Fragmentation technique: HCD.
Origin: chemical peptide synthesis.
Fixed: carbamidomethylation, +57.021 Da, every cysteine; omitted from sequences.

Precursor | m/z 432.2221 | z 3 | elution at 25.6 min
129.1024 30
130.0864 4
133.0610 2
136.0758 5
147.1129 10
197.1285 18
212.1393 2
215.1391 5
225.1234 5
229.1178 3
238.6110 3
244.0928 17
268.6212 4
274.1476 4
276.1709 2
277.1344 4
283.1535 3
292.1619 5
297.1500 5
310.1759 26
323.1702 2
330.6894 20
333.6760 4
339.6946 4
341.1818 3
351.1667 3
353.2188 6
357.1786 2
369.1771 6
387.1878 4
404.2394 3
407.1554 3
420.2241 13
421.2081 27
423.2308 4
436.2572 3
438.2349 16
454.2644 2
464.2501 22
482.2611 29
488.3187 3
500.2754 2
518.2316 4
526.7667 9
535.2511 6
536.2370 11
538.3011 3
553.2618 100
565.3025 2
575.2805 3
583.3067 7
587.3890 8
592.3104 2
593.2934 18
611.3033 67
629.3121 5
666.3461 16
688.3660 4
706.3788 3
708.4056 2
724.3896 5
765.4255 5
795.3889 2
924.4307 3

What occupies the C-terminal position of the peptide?
That is lysine (K).

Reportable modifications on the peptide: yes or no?
No modifications to list.

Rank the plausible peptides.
{"ELKEELDQYK": "99%"}

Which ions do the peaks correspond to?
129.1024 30 y1-H2O
130.0864 4 y1-NH3
133.0610 2 n/a
136.0758 5 Y immonium
147.1129 10 y1
197.1285 18 n/a
212.1393 2 n/a
215.1391 5 a2
225.1234 5 b2-H2O
229.1178 3 internal LD
238.6110 3 n/a
244.0928 17 internal DQ
268.6212 4 y4-NH3++
274.1476 4 n/a
276.1709 2 n/a
277.1344 4 y4++
283.1535 3 n/a
292.1619 5 n/a
297.1500 5 n/a
310.1759 26 y2
323.1702 2 n/a
330.6894 20 n/a
333.6760 4 y5++
339.6946 4 n/a
341.1818 3 n/a
351.1667 3 n/a
353.2188 6 b3-H2O
357.1786 2 internal LDQ
369.1771 6 internal KEE-H2O
387.1878 4 internal KEE
404.2394 3 n/a
407.1554 3 internal DQY
420.2241 13 y3-H2O
421.2081 27 y3-NH3
423.2308 4 n/a
436.2572 3 n/a
438.2349 16 y3
454.2644 2 n/a
464.2501 22 n/a
482.2611 29 b4-H2O
488.3187 3 n/a
500.2754 2 b4
518.2316 4 n/a
526.7667 9 y8++
535.2511 6 y4-H2O
536.2370 11 y4-NH3
538.3011 3 n/a
553.2618 100 y4
565.3025 2 n/a
575.2805 3 n/a
583.3067 7 y9++
587.3890 8 n/a
592.3104 2 n/a
593.2934 18 n/a
611.3033 67 b5-H2O
629.3121 5 b5
666.3461 16 y5
688.3660 4 n/a
706.3788 3 n/a
708.4056 2 n/a
724.3896 5 b6-H2O
765.4255 5 n/a
795.3889 2 y6
924.4307 3 y7